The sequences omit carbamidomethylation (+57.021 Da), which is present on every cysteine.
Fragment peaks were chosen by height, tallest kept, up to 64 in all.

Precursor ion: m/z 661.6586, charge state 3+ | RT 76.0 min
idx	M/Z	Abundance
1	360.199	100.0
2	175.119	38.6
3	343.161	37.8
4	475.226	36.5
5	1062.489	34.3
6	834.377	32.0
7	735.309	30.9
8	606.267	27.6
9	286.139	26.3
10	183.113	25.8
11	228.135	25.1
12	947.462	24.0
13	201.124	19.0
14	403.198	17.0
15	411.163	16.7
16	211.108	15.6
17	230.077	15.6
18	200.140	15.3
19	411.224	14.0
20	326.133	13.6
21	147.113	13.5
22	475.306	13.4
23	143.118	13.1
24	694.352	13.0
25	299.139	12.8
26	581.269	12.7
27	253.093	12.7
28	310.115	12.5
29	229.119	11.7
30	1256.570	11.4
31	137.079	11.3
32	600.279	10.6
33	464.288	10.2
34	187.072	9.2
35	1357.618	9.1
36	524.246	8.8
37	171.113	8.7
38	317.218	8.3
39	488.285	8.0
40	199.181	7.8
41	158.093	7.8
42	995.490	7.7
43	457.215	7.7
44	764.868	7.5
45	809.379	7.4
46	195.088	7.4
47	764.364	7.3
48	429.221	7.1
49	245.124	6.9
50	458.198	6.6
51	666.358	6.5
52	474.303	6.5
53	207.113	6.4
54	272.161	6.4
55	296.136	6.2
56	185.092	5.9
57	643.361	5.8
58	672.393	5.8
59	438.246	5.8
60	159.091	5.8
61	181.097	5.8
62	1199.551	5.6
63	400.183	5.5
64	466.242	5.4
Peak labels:
143.118: int(LG-CO)
158.093: y1-NH3
171.113: int(LG)
175.119: y1
195.088: int(GH)
200.140: a2
201.124: int(DL-CO)
211.108: b2-NH3
228.135: b2
229.119: int(DL)
230.077: int(ND)
253.093: int(HD)
272.161: int(GLT)
286.139: int(DLG)
296.136: int(TGH)
310.115: int(GHD)
326.133: b3-NH3
343.161: b3
360.199: y3
400.183: int(NDLG)
411.163: int(TGHD)
457.215: y4-H2O
458.198: y4-NH3
475.226: y4
600.279: y10 2+
606.267: y5
735.309: y6
764.364: y14 2+
764.868: y14 2+ isotope
834.377: y7
947.462: y8
1062.489: y9
1199.551: y10
1256.570: y11
1357.618: y12
Candidate: LNDLGLTGHDIVEMDGQR
Est. probability: 0.99
Also possible: none close
Chemical formula: C82H135N25O30S
Theoretical neutral mass: 1981.9527 Da
Error: +0.6 ppm
Intensity explained: 71%
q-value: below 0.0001
Residues whose order the peaks leave open: L1-N2, G5-L6, G16-Q17

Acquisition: Origin (species): Staphylococcus aureus. The study asks how a phage-resistant clinical Staphylococcus aureus strain of sequence type 239 responds to infection with a Herelleviridae phage. Exponential cultures were either infected with phage vB_SauM-515A1 at MOI 10 or left uninfected for 30 min, in three biological replicates, and analysed by proteomics alongside transcriptomics. Sample details: strain: SA191REV (sequence type 239); material: cells; medium: LB. The proteins had been digested by trypsin. Acquisition instrument: Q Exactive HF.